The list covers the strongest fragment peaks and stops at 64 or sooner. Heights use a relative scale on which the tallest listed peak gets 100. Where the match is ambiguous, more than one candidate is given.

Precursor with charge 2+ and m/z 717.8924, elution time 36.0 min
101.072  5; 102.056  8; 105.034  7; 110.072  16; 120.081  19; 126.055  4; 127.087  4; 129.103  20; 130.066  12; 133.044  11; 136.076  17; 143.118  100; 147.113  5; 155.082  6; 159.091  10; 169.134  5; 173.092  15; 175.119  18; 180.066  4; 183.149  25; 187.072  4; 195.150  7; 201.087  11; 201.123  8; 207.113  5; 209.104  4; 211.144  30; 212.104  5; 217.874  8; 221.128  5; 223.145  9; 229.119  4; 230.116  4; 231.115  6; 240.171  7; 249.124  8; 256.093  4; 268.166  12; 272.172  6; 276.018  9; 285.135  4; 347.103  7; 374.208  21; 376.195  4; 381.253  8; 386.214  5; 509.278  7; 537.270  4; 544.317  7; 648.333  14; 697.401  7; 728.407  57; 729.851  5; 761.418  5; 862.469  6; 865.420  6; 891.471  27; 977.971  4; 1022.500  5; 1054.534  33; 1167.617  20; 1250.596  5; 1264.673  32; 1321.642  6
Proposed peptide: [Carbamidomethyl]-IPLYYPNAGLTR
Assignment confidence: fairly high, 85%
Not ruled out: anything else (very low, 15%)
Modifications: carbamidomethylation on the N-terminus | Elemental formula: C67H103N17O18 | Monoisotopic mass: 1433.7667 Da | Precursor error: +2.5 ppm | Share of listed intensity explained: 55% | Cleavages seen: 6 of 11 | From protein: Apolipoprotein(a) (LPA, P08519) | Position in protein: 1423-1434 | Residues the ladder does not order: P6-T11
What each peak is:
ion	m/z
a1	143.118
y7	728.407
y9	1054.534
y11	1264.673
int PL	211.144
y8	891.471
int PL-28	183.149
int PLY	374.208
y10	1167.617
y1	175.119
immonium Y	136.076
b2	268.166
b3	381.253
a2	240.171
b4	544.317
int PN	212.104
int PLYY	537.270

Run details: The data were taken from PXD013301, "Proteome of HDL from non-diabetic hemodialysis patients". The specimen is from Homo sapiens. The sample: material: HDL from plasma; clinical group: hemodialysis, non-diabetic. For digestion, trypsin was used. Recorded on Q Exactive.